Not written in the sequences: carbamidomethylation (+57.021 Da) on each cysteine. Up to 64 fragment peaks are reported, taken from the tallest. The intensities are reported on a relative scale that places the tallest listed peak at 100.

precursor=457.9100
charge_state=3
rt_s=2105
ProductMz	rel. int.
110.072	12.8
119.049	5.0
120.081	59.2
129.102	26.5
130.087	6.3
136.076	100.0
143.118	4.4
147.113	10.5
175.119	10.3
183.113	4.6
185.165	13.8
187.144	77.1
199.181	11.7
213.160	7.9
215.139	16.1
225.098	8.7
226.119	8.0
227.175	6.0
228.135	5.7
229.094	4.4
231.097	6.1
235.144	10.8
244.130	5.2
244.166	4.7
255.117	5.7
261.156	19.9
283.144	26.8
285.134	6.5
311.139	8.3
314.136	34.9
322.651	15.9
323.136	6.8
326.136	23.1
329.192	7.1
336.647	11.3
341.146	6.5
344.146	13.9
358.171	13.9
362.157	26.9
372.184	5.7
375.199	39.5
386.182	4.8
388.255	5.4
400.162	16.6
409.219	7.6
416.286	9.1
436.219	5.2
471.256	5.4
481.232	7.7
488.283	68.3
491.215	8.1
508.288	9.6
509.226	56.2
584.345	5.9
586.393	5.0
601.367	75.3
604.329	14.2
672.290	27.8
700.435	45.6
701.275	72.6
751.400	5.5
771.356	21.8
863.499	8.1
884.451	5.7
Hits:
#1 HSHFYVIINNK: 99%
Modifications: none; Molecular formula: C64H94N18O16; Theoretical neutral mass: 1370.7095 Da; Precursor error: -1.0 ppm; Explained intensity: 66%; Protein match: Dynein axonemal intermediate chain 7 (DNAI7, Q6TDU7)
Fragment assignments: imm(H) at 110.072, imm(F) at 120.081, y1-H2O at 129.102, y1-NH3 at 130.087, imm(Y) at 136.076, y1 at 147.113, internal VI-CO at 185.165, internal II-CO at 199.181, internal VI at 213.160, b2 at 225.098, internal II at 227.175, internal IN at 228.135, internal NN at 229.094, y2-NH3 at 244.130, b4²⁺ at 255.117, y2 at 261.156, internal FY-CO at 283.144, internal HF at 285.134, internal FY at 311.139, b5²⁺ at 336.647, b3-H2O at 344.146, y3-NH3 at 358.171, b3 at 362.157, y3 at 375.199, b6²⁺ at 386.182, y4-NH3 at 471.256, a4 at 481.232, y4 at 488.283, b4-H2O at 491.215, b4 at 509.226, y5-NH3 at 584.345, y5 at 601.367, b5 at 672.290, y6 at 700.435, b6 at 771.356, y7 at 863.499

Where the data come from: Sample organism: Homo sapiens. Digestion of the proteins employed trypsin. Method used for fragmentation: HCD.